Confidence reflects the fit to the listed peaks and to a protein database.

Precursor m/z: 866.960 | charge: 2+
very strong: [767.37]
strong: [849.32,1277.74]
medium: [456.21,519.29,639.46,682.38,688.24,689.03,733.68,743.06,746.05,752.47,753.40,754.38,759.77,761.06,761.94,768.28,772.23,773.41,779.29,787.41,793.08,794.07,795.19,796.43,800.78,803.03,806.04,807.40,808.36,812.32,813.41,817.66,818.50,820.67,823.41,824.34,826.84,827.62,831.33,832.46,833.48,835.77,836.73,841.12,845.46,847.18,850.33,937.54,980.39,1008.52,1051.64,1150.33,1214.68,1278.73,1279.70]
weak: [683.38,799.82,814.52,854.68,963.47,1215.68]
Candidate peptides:
* VINEPTAAALAYGLDKS, 99%
Modifications: none | Monoisotopic mass: 1731.9043 Da | Explained intensity: 30% | Backbone bonds with an ion: 7 of 16 | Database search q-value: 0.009 | From protein: Stress-70 protein, mitochondrial (HSPA9, A0A0D9RKY9) | Position in protein: 219-235 | Order not fixed by the main ion series: V1-I2, N3-E4, P5-A7, A9-L10, G13-S17
Annotated peaks:
b9-H2O or y8-NH3: 849.32
y13: 1277.74
y13 iso1: 1278.73
y15^2+: 761.06
y7: 753.40
y6: 682.38
y5: 519.29
b8: 796.43
b12: 1214.68
y10: 1008.52
b4: 456.21
b11: 1051.64
y13^2+: 639.46
y9: 937.54
b12 iso1: 1215.68
y6 iso1: 683.38
b10-NH3: 963.47

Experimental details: Species sampled: Chlorocebus aethiops. Conditions of this sample: material: affinity-purified beta2 adrenergic receptor fractions, gel band; treatment: Galpha C-terminal peptide affinity purification; fraction: upper gel band (75 kDa, fractions 6-8). Digested with trypsin. For these measurements the instrument was Orbitrap Fusion and fragmentation was done by CID. Expect fragment mass errors of up to 0.5 m/z.